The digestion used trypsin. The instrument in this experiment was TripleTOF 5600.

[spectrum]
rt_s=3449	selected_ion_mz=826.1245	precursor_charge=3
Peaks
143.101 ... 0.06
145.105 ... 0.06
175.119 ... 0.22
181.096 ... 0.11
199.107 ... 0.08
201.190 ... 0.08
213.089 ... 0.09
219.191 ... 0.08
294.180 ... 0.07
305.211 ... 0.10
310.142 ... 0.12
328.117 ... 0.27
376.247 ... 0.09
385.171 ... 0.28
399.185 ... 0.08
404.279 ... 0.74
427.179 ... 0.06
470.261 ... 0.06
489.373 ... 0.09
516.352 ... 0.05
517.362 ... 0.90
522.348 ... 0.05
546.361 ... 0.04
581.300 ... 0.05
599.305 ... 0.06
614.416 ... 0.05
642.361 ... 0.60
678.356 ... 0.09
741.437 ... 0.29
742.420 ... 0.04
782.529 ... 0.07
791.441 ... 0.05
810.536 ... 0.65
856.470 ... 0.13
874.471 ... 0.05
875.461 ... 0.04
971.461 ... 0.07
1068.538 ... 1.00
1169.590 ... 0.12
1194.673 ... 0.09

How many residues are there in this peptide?
Number of residues: 21.

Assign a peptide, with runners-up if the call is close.
(+304.21)-VLPPVPTEGLTPDDVPALADR - high, 99%

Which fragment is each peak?
175.119: y(1); 181.096: y(3)(2+); 199.107: PT internal; 213.089: PD internal; 294.180: PPV internal; 305.211: tag ion; 385.171: PTEG internal; 404.279: b(1); 427.179: PDDV internal; 489.373: a(2); 517.362: b(2); 599.305: PTEGLT internal; 614.416: b(3); 642.361: y(6); 741.437: y(7); 810.536: b(5); 971.461: y(9); 1068.538: y(10); 1169.590: y(11)

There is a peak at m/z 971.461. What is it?
That peak, m/z 971.461, is y(9): the last 9 residues (DDVPALADR), charge 1+.

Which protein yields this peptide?
1-acyl-sn-glycerol-3-phosphate acyltransferase alpha (AGPAT1, Q99943), residues 233 to 253.